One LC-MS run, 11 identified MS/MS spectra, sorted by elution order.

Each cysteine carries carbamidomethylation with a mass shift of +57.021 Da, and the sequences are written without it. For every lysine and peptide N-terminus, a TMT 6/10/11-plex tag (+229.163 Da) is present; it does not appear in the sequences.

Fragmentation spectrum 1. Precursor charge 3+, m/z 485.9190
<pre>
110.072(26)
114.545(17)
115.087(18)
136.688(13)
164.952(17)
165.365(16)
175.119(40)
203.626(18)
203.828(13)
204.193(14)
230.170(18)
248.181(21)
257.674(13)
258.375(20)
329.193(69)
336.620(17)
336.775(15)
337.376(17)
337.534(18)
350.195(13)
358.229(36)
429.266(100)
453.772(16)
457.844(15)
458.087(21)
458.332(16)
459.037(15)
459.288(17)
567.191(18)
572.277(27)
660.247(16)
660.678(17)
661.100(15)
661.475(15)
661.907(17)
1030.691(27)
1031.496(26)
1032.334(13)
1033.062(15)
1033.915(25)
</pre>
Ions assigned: 429.27 b2, 329.19 y3, 175.12 y1, 358.23 b1, 572.28 y6, 230.17 tag ion
Candidate peptides:
  QAPQTEGADGPR [probable, 90%]
Modified residues: only the fixed ones; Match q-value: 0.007

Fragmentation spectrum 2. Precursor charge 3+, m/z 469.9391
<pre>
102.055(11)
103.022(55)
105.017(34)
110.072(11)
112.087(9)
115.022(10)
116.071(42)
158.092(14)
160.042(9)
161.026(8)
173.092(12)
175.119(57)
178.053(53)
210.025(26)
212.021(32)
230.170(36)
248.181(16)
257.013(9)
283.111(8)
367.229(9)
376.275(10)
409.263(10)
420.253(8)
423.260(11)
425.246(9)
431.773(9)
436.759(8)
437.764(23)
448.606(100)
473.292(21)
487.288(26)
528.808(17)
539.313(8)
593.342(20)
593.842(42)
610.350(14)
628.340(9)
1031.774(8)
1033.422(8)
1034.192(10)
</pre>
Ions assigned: 448.61 prec-CH4SO+++, 175.12 y1, 230.17 tag ion, 487.29 b4++, 158.09 y1-NH3, 423.26 b3++, 102.06 immonium E, 628.34 y5-CH4SO, 112.09 immonium R-NH3
Candidate peptides:
  EKEQM(+15.99)LR [probable, 90%]
Modified residues: oxidation on M5; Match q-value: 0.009

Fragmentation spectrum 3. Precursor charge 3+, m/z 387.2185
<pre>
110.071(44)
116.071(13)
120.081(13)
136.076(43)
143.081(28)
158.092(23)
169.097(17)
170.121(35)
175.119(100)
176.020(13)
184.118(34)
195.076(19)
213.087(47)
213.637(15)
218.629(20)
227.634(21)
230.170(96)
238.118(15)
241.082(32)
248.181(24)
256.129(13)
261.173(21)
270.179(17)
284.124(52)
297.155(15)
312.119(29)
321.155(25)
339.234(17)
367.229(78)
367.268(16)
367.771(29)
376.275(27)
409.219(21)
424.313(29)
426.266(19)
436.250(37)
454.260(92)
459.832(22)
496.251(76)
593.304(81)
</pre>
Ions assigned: 175.12 y1, 230.17 tag ion, 454.26 b2, 593.30 y5, 367.23 b1, 496.25 y4, 110.07 immonium H, 136.08 immonium Y, 436.25 b2-H2O, 184.12 b1++, 321.16 y2-NH3, 158.09 y1-NH3, 227.63 b2++, 409.22 y3, 218.63 b2-H2O++, 426.27 a2, 339.23 a1, 238.12 int(PSA-H2O), 297.16 y5++, 256.13 int(PSA)
Candidate peptides:
  HSLPSAYR [confident, 99%]
Modified residues: only the fixed ones; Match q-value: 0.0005

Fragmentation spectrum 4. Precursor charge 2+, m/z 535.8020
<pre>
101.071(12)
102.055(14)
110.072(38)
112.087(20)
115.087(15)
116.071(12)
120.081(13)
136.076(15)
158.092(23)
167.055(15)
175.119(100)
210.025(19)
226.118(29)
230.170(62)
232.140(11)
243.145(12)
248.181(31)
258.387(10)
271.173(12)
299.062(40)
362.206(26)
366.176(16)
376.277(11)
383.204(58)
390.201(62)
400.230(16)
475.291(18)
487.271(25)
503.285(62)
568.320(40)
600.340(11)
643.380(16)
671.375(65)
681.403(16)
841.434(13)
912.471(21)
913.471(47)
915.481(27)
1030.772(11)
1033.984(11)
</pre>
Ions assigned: 175.12 y1, 671.38 b4, 503.29 b2, 230.17 tag ion, 390.20 b1, 383.20 y3-NH3, 568.32 y5, 226.12 int(PQ), 362.21 a1, 158.09 y1-NH3, 112.09 immonium R-NH3, 475.29 a2, 681.40 y6, 400.23 y3, 643.38 a4, 101.07 immonium Q, 600.34 b3
Candidate peptides:
  CLPAPQR [confident, 98%]
Modified residues: only the fixed ones; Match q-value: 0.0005

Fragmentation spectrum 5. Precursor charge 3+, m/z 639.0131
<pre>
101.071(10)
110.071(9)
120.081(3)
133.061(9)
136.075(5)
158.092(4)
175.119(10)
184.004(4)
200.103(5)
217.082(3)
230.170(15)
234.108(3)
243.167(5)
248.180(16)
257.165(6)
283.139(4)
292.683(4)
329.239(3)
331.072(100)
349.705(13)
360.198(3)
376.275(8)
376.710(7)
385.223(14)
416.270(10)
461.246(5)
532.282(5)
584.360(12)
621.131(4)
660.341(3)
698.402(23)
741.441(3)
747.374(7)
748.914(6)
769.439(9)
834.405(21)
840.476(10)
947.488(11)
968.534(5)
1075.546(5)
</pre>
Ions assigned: 698.40 b5, 834.41 y8, 230.17 tag ion, 584.36 b4, 947.49 y9, 175.12 y1, 840.48 b7, 101.07 immonium Q, 416.27 b2, 769.44 b6, 747.37 y7, 532.28 y5, 968.53 b8, 1075.55 y10, 461.25 y4, 283.14 int(PAN), 158.09 y1-NH3, 329.24 b1, 660.34 y6, 360.20 y3, 741.44 a6
Candidate peptides:
  VSPANAAQISSQATANR [confident, 99%]
Modified residues: only the fixed ones; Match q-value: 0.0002

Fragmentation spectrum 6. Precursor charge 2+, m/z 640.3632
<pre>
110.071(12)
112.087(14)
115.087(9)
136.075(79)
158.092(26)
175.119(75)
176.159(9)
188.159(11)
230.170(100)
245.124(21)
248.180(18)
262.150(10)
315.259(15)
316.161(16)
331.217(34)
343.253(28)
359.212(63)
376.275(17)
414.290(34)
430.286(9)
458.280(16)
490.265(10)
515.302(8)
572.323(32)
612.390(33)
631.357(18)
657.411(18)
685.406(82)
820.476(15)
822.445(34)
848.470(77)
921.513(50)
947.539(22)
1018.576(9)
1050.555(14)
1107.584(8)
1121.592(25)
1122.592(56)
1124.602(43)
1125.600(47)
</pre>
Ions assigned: 230.17 tag ion, 685.41 b5, 136.08 immonium Y, 848.47 b6, 175.12 y1, 359.21 b1, 921.51 y9, 331.22 a1, 822.45 y8, 572.32 b4, 158.09 y1-NH3, 947.54 b7, 245.12 y2-NH3, 657.41 a5, 631.36 prec-H2O++, 458.28 b2, 316.16 y3-NH3, 820.48 a6, 112.09 immonium R-NH3, 262.15 y2, 1018.58 b8, 430.29 a2, 515.30 b3
Candidate peptides:
  EVGGLYVASR [confident, 99%]
Modified residues: only the fixed ones; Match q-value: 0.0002

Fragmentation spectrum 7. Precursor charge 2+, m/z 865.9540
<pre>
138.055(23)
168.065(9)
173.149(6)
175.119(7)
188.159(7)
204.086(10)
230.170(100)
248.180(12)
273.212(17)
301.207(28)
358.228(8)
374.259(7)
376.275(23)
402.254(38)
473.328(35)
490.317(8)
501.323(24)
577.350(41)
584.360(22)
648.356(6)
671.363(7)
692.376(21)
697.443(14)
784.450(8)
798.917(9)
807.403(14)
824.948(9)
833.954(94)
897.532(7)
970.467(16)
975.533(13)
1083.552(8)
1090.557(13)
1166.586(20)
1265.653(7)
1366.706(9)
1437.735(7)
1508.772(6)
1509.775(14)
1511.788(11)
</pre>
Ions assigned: 230.17 tag ion, 833.95 prec-CH4SO++, 577.35 y3, 402.25 b2, 473.33 a3, 301.21 b1, 501.32 b3, 376.28 y1, 584.36 b4-CH4SO, 692.38 y4, 1166.59 y8-CH4SO, 273.21 a1, 970.47 y6, 807.40 y5, 697.44 b5-CH4SO, 975.53 b7-CH4SO, 1090.56 b8-CH4SO, 1366.71 y10-CH4SO, 1083.55 y7, 490.32 y2, 374.26 a2, 1265.65 y9-CH4SO, 648.36 b4
Candidate peptides:
  ATVM(+15.99)LYDDSNK [confident, 99%]
Modified residues: oxidation on M4; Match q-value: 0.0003

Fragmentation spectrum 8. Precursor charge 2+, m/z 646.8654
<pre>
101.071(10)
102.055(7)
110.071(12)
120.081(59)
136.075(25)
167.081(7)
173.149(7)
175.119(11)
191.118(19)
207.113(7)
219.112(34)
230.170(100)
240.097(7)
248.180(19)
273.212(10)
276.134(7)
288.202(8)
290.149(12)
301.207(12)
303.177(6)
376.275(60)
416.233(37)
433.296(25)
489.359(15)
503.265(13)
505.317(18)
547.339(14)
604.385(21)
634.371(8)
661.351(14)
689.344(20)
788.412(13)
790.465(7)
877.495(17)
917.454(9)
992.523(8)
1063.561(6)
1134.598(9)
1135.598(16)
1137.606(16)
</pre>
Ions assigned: 230.17 tag ion, 376.28 y1, 416.23 b2, 604.39 y3, 689.34 b4, 505.32 y2, 877.50 y5, 661.35 a4, 503.27 b3, 788.41 b5, 301.21 b1, 273.21 a1, 917.45 b6, 992.52 y6, 790.47 y4, 102.06 immonium E
Candidate peptides:
  ADSWVEK [confident, 99%]
Modified residues: only the fixed ones; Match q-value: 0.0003

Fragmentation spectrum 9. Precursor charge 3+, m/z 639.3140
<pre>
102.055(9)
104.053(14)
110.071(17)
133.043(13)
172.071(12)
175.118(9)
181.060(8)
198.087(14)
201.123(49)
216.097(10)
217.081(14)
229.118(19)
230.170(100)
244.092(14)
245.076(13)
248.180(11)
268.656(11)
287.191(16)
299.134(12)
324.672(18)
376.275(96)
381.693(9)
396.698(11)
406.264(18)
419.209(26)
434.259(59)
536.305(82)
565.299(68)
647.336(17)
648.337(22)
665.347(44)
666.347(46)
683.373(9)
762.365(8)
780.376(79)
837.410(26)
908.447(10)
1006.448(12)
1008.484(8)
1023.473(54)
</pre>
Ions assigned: 230.17 tag ion, 376.28 y1, 536.31 y2, 565.30 b3, 434.26 b2, 1023.47 b8, 201.12 int(DI-CO), 666.35 b4, 665.35 y3, 837.41 b6, 648.34 b4-H2O, 229.12 int(DI), 406.26 a2, 647.34 y3-H2O, 287.19 b1, 198.09 int(TN-H2O), 104.05 immonium M, 244.09 int(GAD), 217.08 int(DE-CO), 133.04 immonium C(cam), 245.08 int(DE), 172.07 int(NG), 1006.45 b8-NH3, 268.66 y2++, 908.45 b7, 216.10 int(TN), 102.06 immonium E, 1008.48 y6, 762.37 y4-H2O
Candidate peptides:
  GFMTNGADIDECK [confident, 99%]
Modified residues: only the fixed ones; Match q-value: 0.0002

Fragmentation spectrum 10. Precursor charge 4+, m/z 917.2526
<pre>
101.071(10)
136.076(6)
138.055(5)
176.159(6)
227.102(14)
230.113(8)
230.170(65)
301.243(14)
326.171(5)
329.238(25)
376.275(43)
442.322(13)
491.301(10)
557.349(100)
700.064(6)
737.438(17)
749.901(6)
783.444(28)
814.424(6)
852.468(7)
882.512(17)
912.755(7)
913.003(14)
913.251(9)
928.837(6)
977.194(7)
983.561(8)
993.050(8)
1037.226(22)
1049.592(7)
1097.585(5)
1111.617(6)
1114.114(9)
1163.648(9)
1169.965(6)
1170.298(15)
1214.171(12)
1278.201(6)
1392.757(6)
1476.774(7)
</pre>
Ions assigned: 557.35 b3, 230.17 tag ion, 376.28 y1, 783.44 b5, 329.24 b1, 1037.23 y20+++, 737.44 y4, 882.51 b6, 913.00 prec-NH3++++, 227.10 int(PE), 301.24 a1, 442.32 b2, 1214.17 y14++, 101.07 immonium Q, 491.30 y2, 913.25 prec-NH3++++ isotope, 1114.11 y12++, 1163.65 y13++, 230.11 int(TQ), 993.05 y10++, 983.56 b7, 852.47 y5, 977.19 b19+++, 1049.59 y11++, 912.76 prec-H2O++++, 749.90 y8++, 928.84 y17+++, 814.42 y9++, 1392.76 y17++, 1278.20 y15++, 700.06 y11+++, 1111.62 b8, 326.17 int(LDP), 1097.59 b22+++
Candidate peptides:
  VLDPEVTQQTVELKEECKDFVDK [probable, 90%]
Modified residues: only the fixed ones; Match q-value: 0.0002

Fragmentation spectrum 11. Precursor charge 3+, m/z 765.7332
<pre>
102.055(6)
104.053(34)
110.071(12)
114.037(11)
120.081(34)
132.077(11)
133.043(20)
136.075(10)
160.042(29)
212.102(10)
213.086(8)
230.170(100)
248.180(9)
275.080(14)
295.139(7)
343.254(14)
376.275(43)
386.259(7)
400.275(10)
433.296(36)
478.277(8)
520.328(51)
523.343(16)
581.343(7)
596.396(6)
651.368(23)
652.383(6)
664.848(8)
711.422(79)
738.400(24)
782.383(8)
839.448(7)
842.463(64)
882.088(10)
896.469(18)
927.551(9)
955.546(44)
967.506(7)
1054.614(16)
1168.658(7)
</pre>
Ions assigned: 230.17 tag ion, 711.42 b5, 842.46 b6, 520.33 y3, 955.55 b7, 376.28 y1, 433.30 y2, 104.05 immonium M, 738.40 y5, 651.37 y4, 133.04 immonium C(cam), 896.47 y7, 1054.61 b8, 275.08 int(NC), 343.25 b1, 400.28 b2, 927.55 a7, 967.51 y8, 839.45 y6, 1168.66 b9, 596.40 b4
Candidate peptides:
  LGPVDMLVNCAGTSMSGK [confident, 99%]
Modified residues: only the fixed ones; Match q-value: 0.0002

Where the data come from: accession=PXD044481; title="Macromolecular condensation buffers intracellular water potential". Organism of origin: Mus musculus. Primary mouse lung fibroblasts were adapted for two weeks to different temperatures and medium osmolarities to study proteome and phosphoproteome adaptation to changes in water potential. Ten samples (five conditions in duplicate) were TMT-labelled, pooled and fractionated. Recorded for this sample: material: primary lung fibroblasts; tmt channels: control, hypoosmotic, hyperosmotic, low temperature, high temperature (duplicates) mixed in one run. Enzymatic digestion was performed using trypsin. Spectra were recorded on Q Exactive using HCD fragmentation.